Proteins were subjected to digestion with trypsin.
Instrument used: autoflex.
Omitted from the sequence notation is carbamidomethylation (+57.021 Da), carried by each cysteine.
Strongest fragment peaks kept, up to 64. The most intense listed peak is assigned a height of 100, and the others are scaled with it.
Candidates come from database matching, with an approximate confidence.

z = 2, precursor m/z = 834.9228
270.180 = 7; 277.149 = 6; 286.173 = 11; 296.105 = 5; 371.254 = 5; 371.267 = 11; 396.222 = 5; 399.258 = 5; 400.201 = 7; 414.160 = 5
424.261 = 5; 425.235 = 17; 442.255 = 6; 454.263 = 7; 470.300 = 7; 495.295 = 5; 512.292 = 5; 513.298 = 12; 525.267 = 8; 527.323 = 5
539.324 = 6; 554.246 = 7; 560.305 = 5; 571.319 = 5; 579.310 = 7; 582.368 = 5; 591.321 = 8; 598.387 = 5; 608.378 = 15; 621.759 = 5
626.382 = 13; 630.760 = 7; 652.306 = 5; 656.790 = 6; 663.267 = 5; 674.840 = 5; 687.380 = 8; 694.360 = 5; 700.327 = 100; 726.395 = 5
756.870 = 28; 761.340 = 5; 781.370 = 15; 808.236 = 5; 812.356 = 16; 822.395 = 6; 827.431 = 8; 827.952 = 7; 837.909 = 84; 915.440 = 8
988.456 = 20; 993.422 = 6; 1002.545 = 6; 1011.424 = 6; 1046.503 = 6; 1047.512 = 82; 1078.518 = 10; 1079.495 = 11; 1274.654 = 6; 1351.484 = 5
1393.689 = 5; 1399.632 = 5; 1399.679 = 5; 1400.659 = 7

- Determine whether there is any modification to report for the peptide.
  No reportable modification.

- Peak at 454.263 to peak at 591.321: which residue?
  The gap is 137.058, which matches histidine (H), residue mass 137.059.

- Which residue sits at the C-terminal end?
  Lysine [K].

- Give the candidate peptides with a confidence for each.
  GVLPSHYYESFLEK [confident]

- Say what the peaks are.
  y7 at 915.440; y8 at 1078.518; y11 at 1399.632; y11++ at 700.327; y12++ at 756.870; b3 at 270.180; b5 at 454.263; b6 at 591.321; b9 at 1046.503; b12 at 1393.689

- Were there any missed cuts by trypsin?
  Missed cleavages: none.